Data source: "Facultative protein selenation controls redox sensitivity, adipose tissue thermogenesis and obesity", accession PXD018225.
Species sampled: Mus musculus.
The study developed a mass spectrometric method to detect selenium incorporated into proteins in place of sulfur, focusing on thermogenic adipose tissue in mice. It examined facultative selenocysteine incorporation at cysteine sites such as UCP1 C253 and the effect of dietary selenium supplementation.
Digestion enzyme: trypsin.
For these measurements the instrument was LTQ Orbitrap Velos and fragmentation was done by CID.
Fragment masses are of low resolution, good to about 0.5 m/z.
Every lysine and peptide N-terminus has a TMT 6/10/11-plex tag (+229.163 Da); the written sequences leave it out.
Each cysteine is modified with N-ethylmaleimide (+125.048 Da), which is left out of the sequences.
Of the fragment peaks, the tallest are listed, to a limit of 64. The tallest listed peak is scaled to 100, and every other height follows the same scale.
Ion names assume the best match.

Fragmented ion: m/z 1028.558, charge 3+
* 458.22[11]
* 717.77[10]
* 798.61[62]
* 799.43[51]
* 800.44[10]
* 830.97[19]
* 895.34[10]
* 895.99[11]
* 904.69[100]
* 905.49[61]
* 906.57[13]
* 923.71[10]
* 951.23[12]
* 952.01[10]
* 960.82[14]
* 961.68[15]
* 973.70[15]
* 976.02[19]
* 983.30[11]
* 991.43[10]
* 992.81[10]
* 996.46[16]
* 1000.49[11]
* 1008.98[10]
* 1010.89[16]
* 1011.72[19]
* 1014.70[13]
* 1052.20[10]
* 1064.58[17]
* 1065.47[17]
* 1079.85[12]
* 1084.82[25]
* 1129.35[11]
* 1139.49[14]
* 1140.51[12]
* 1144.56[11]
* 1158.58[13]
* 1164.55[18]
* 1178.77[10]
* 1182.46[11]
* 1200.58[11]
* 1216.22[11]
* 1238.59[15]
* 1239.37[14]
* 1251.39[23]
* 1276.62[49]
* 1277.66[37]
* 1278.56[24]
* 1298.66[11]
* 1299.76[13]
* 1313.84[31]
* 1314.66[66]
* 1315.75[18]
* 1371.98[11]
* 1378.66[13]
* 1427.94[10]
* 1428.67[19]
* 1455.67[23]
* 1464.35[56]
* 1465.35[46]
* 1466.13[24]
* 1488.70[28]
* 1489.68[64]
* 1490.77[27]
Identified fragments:
1064.58  y(9)
1276.62  y(11) +IV
1488.70  y(13) +PD
923.71  y(14)(2+) +K
1313.84  y(21)(2+)
458.22  b(1) +C
983.30  b(5)
1139.49  b(7) +GV
1238.59  b(8) +V
798.61  b(9)(2+) +K
904.69  b(11)(2+) +PD
1010.89  b(13)(2+) +IV
1314.66  b(18)(2+)
1455.67  b(21)(2+) +LPA
1140.51  b(7)+i
1277.66  y(11)+i
Leading candidate: CPVCTGVVKPDIVFFGEQLPAR
Confidence in the match: fairly confident
Mods: only the fixed ones; Molecular formula: C136[13C]8H225N31[15N]2O37S2; Observed mass: 3082.652 Da; Stretches of unproven order: P2-T5, G6-V7, P10-D11, I12-V13, F14-Q18, L19-A21